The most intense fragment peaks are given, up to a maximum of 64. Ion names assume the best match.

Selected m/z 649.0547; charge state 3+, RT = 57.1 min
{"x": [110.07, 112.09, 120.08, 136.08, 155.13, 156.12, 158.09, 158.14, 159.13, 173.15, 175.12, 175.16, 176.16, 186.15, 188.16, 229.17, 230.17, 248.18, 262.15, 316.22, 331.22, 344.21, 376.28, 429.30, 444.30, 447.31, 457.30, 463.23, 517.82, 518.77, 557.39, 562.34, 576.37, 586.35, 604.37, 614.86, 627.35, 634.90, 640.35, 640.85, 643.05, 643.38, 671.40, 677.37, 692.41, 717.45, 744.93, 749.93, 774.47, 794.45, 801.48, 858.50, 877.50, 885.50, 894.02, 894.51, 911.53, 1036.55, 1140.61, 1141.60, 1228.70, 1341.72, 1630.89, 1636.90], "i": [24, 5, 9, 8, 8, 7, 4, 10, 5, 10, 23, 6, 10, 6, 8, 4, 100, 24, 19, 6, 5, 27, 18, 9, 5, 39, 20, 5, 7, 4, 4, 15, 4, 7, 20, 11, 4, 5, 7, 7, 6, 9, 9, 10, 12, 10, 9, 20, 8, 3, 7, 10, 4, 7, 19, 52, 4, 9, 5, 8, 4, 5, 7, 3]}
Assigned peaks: {"110.07": "imm(H)", "120.08": "imm(F)", "230.17": "intact tag", "316.22": "a1+", "344.21": "b1+", "376.28": "y1+", "429.30": "a2+", "447.31": "y2+", "457.30": "b2+", "517.82": "y5++", "562.34": "y3+", "576.37": "a3+", "586.35": "y6++", "604.37": "b3+", "614.86": "y7++", "634.90": "b7++", "643.05": "parent-H2O+++", "643.38": "parent-NH3+++", "671.40": "y8++", "677.37": "y4+", "692.41": "b8++", "717.45": "b4+", "744.93": "y9++", "749.93": "b9++", "774.47": "b5+", "801.48": "y10++", "911.53": "b6+", "1228.70": "y7+"}
Candidates, best first:
* (tmt)-NLFLGHK(tmt)DDAK(tmt) 0.99
Precursor mass error: +1.1 ppm | Matched intensity: 57% | Cleavages seen: 10 of 10 | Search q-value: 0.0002 | Precursor neutral mass: 1944.142 Da | Residues whose order the peaks leave open: none

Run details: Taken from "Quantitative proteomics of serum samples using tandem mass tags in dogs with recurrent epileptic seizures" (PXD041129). Biological source: Canis lupus. Recorded for this sample: material: serum. For digestion, trypsin was used. The data come from Q Exactive.